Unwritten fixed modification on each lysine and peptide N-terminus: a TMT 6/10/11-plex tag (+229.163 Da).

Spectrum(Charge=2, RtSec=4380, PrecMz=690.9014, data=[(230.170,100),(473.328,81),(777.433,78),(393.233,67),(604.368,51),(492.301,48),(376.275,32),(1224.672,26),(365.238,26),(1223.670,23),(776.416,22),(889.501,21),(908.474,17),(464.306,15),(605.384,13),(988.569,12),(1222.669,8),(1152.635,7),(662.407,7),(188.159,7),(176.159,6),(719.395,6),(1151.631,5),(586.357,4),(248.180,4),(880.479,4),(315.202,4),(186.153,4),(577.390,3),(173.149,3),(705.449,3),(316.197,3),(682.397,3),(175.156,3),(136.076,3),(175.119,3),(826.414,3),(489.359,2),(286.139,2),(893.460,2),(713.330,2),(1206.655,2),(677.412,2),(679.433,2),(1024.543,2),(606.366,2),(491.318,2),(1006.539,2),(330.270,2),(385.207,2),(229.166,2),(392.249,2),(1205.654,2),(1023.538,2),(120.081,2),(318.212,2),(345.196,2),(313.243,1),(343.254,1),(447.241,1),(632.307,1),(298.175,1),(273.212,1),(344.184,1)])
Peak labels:
376.275,y1
473.328,y2
604.368,y3
719.395,y4
776.416,y5
889.501,y6
988.569,y7
393.233,b1
492.301,b2
605.384,b3
662.407,b4
777.433,b5
908.474,b6
586.357,y3-H2O
365.238,a1
464.306,a2
577.390,a3
880.479,a6
286.139,int. LGD
385.207,int. VLGD
136.076,Imm-Y
230.170,intact tag
Leading candidate: YVLGDMPK
How sure: 0.99
Mods: only the fixed ones; Formula: C58[13C]8H107N11[15N]2O16S; Theoretical neutral mass: 1379.7889 Da; Precursor mass error: -0.4 ppm; Matched intensity: 80%; Bond coverage: 7 of 7; Neutral mass: 1379.788 Da; Stretches of unproven order: none

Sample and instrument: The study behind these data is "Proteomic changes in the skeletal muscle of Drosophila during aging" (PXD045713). The origin of the sample is Drosophila melanogaster. Protein digestion was performed with trypsin. Instrument used: Orbitrap Fusion. Fragmentation used: HCD.